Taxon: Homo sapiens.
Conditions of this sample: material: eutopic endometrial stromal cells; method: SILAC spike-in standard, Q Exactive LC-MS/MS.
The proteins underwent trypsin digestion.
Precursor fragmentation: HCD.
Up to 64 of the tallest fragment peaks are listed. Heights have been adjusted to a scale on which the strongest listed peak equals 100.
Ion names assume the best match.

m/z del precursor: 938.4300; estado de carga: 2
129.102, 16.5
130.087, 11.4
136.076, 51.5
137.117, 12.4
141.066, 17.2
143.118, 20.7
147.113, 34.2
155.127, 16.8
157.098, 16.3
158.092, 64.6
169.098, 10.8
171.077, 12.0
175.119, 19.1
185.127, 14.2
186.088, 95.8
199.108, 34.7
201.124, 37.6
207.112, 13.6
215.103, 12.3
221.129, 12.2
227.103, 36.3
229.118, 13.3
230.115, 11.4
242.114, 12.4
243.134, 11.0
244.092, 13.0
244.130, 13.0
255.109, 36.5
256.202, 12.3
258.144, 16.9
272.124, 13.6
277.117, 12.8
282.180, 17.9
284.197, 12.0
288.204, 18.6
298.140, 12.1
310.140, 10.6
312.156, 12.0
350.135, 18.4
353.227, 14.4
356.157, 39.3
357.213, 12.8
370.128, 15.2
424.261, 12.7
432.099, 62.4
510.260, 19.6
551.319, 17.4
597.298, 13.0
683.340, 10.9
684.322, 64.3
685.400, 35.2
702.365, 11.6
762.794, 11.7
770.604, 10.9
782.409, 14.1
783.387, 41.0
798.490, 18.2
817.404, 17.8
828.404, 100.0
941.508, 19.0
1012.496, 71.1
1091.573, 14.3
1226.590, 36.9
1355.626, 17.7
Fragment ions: 147.11 (y1 +K); 510.26 (y4 +AYQ(deam)); 684.32 (y6 +SS); 783.39 (y7 +V); 1012.50 (y9 +TQ); 1226.59 (y11 +DV); 1355.63 (y12 +E); 186.09 (b2 +NA); 129.10 (y1-H2O); 130.09 (y1-NH3); 258.14 (y2-H2O); 255.11 (b3-H2O); 356.16 (b4-H2O); 158.09 (a2); 136.08 (imm. Y)
Putative peptide: NASTFEDVTQVSSAYQ(deam)K
Estimated confidence: 99%
Mods: deamidation on Q16
Error: -4.2 ppm
Share of listed intensity explained: 40%
Backbone bonds with an ion: 8 of 16
Protein match: Src substrate cortactin (CTTN, Q14247)
Location: 320-336
Measured neutral mass: 1874.845 Da
Residues whose order the peaks leave open: N1-A2, S3-F5, D7-V8, T9-Q10, A14-Q16